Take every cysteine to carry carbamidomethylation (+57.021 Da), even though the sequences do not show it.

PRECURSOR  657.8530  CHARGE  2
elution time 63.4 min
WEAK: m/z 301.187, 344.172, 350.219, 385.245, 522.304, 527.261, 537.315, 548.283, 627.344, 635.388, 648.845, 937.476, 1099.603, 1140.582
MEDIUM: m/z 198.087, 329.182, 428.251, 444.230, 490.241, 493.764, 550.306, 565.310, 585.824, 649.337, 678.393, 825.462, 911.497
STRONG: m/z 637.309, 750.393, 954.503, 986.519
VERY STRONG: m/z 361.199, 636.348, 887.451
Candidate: [Carbamyl]-TAIVHLFEWR
Confidence: 90%
PTMs: carbamylation on the N-terminus
Molecular formula: C62H91N17O15
Theoretical neutral mass: 1313.6881 Da
Precursor mass error: +2.6 ppm
Cleavages seen: 9 of 9
Fragment annotation: 361.20 [y2]; 490.24 [y3]; 637.31 [y4]; 750.39 [y5]; 887.45 [y6]; 444.23 [y6^2]; 986.52 [y7]; 493.76 [y7^2]; 1099.60 [y8]; 550.31 [y8^2]; 585.82 [y9^2]; 329.18 [b3]; 428.25 [b4]; 565.31 [b5]; 678.39 [b6]; 825.46 [b7]; 954.50 [b8]; 1140.58 [b9]; 344.17 [y2-17]; 198.09 [b2-18]; 301.19 [a3]; 537.32 [a5]; 648.85 [p-18^2]; 649.34 [p-17^2]; 350.22 [int IVH]; 527.26 [int HLFE]

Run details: Digestion enzyme: trypsin. Measured on LTQ Orbitrap (CID).